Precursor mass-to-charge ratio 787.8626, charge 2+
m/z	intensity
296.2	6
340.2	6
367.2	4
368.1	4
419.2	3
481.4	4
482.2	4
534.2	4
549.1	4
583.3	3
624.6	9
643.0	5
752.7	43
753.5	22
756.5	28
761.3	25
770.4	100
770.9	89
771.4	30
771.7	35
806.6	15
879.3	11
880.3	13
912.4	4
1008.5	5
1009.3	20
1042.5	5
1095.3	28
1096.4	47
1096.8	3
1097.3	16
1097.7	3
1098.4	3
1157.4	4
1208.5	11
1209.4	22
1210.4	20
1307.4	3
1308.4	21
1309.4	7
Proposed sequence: APVVISESEEDEDR
Estimated confidence: strong
PTMs: none
Monoisotopic mass: 1573.7108 Da
Precursor mass error: -0.1 ppm
Share of listed intensity explained: 17%
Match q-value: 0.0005
Protein match: General transcription and DNA repair factor IIH subunit SSL1 (SSL1, Q04673)
Location: 2-15
Taxon: Saccharomyces cerevisiae
Ion assignments: b4 367.2 | y3 419.2 | y4 534.2 | y13 2+ 752.7 | y7 879.3 | b9 912.4 | y8 1008.5 | y9 1095.3 | y10 1208.5 | y11 1307.4

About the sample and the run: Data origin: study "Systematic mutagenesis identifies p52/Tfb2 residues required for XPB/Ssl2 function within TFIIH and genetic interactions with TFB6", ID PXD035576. The material is from Saccharomyces cerevisiae. Recorded for this sample: material: Rad3-protein A immunoprecipitate (TFIIH) from whole-cell extract; medium: CSM minus leucine; extract: IgG pull-down, TEV elution, trypsin digest. Proteins were proteolysed with trypsin. Acquired on Orbitrap Eclipse. Fragment tolerance: 0.5 m/z.